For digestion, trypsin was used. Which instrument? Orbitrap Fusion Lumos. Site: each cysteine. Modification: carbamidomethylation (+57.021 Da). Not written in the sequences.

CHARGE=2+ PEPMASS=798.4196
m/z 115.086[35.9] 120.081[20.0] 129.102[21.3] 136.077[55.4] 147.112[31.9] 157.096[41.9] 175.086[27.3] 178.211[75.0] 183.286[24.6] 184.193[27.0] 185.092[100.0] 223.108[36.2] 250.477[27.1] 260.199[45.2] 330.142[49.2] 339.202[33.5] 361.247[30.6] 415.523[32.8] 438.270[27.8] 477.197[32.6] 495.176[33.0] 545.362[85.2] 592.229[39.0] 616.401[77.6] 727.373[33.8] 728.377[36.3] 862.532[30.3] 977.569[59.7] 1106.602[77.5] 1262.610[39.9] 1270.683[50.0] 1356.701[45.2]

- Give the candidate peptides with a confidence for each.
  AAPSYEDFVAALTIK
Posterior probability: 99%

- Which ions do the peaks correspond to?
  115.09	a2
120.08	imm F
129.10	y1-H2O
136.08	imm Y
147.11	y1
157.10	int PS-CO
185.09	int PS
260.20	y2
361.25	y3
477.20	int PSYE
545.36	y5
616.40	y6
727.37	y13^2
862.53	y8
977.57	y9
1106.60	y10
1356.70	y12